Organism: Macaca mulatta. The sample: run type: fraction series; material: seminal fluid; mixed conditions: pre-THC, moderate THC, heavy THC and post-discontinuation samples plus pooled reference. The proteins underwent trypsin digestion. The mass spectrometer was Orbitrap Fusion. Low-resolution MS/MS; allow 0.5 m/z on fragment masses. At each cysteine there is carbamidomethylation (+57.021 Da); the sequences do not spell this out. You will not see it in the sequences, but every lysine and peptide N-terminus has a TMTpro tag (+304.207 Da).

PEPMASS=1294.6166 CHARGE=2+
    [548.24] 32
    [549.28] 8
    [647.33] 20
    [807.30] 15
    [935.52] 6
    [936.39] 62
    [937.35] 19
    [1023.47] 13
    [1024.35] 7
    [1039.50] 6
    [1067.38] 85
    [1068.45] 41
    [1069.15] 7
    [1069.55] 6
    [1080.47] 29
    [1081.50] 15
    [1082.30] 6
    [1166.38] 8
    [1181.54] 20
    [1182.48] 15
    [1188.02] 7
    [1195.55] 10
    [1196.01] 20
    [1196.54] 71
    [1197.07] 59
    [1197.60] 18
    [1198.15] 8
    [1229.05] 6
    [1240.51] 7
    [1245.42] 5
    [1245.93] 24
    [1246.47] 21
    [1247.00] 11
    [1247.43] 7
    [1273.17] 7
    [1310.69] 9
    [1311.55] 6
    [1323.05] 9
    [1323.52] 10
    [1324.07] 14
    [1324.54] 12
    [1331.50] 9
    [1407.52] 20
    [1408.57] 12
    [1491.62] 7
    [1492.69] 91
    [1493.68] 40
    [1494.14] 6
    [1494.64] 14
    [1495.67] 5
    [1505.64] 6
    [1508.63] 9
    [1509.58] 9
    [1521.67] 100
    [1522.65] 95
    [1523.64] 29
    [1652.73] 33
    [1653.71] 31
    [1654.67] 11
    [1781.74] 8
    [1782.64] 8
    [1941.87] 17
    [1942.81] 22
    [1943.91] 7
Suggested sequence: QDVCEMPNETGPCLAFFIR [99%]
Formula: C106[13C]7H175N27[15N]2O34S3
Calculated mass: 2587.2194 Da
Bonds covered: 9 of 18
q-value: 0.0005
Neutral mass: 2587.219 Da
Order not shown by the fragments: Q1-D2, P7-N8, P12-R19
Labelled peaks:
548.24,b(2)
549.28,b(2) iso1
647.33,b(3)
807.30,b(4)
936.39,b(5)
937.35,b(5) iso1
1023.47,y(8)
1024.35,y(8) iso1
1039.50,a(6)
1067.38,b(6)
1068.45,b(6) iso1
1080.47,y(9)
1081.50,y(9) iso1
1181.54,y(10)
1182.48,y(10) iso1
1310.69,y(11)
1311.55,y(11) iso1
1407.52,b(9)
1408.57,b(9) iso1
1491.62,b(10)-NH3
1508.63,b(10)
1509.58,b(10) iso1
1521.67,y(13)
1522.65,y(13) iso1
1652.73,y(14)
1653.71,y(14) iso1
1781.74,y(15)
1782.64,y(15) iso1
1941.87,y(16)
1942.81,y(16) iso1